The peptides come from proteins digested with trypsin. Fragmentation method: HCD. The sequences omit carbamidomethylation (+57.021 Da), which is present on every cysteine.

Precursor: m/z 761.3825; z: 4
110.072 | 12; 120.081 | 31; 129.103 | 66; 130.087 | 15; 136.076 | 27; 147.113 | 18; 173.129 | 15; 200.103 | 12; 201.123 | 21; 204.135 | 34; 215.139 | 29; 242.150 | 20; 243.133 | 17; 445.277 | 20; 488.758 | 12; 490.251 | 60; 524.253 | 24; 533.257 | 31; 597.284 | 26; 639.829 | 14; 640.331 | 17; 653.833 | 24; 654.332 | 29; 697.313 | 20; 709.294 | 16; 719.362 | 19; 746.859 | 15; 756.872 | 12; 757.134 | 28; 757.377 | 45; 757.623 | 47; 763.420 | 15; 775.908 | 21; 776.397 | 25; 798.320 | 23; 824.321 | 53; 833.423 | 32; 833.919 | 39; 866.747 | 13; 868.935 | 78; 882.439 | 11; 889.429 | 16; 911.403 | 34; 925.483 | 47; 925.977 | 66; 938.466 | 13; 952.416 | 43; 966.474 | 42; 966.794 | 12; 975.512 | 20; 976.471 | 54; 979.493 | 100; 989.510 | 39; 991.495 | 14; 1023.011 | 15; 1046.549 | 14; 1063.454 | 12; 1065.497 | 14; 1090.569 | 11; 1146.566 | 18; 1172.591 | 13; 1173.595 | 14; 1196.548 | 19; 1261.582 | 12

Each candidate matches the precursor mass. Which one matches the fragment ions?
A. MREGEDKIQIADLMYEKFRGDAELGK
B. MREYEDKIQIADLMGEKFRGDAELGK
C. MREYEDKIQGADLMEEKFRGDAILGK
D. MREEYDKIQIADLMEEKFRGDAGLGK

D, peptide MREEYDKIQIADLMEEKFRGDAGLGK.

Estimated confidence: near certain
Peak identities: 120.081 = imm. F | 129.103 = y1-H2O+ | 130.087 = y1-NH3+ | 136.076 = imm. Y | 147.113 = y1+ | 204.135 = y2+ | 242.150 = internal IQ | 445.277 = y5+ | 524.253 = b8-H2O++ | 533.257 = b8++ | 597.284 = b9++ | 653.833 = b10++ | 654.332 = b10++ M+1 | 709.294 = b5+ | 719.362 = y13++ | 746.859 = b12++ | 756.872 = parent-H2O++++ | 757.134 = parent-NH3++++ | 757.377 = b18+++ | 775.908 = y14++ | 824.321 = b6+ | 833.423 = y15++ | 833.919 = y15++ M+1 | 866.747 = b21+++ | 868.935 = b14++ | 925.483 = y17++ | 925.977 = y17++ M+1 | 952.416 = b7+ | 989.510 = y18++ | 1065.497 = b8+